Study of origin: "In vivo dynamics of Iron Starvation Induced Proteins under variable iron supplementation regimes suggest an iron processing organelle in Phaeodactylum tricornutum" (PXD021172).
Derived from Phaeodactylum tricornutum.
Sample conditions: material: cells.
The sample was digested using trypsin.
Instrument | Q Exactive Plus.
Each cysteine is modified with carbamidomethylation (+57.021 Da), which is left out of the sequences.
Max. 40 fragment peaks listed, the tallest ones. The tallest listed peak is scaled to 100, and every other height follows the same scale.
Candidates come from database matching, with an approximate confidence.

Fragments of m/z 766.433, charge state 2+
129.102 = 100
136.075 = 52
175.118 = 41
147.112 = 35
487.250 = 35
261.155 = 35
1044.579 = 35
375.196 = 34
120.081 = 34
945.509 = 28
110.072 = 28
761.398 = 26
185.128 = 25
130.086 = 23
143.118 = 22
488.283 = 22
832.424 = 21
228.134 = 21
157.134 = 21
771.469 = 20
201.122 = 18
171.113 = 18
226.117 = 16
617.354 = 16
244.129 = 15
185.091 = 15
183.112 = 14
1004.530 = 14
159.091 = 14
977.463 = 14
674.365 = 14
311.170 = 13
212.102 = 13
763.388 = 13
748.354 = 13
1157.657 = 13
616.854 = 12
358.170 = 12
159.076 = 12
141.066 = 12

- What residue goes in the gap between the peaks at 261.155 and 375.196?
  The distance between the peaks is 114.041, which fits the residue mass of asparagine (N), 114.043.

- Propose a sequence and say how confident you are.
  LADGGPLHALVINNK - secure

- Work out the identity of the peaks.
  129.10 is y1-18, 147.11 is y1, 261.16 is y2, 1044.58 is b11, 375.20 is y3, 945.51 is b10, 110.07 is imm H, 761.40 is b8, 185.13 is b2, 130.09 is y1-17, 488.28 is y4, 832.42 is b9, 228.13 is internal-IN, 157.13 is a2, 771.47 is y7, 617.35 is y12^2+ 13C, 244.13 is y2-17, 674.37 is y13^2+, 212.10 is internal-GGP, 1157.66 is b12, 616.85 is y12^2+, 358.17 is y3-17

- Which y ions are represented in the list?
  y1, y2, y3, y4, y7, y12 and y13.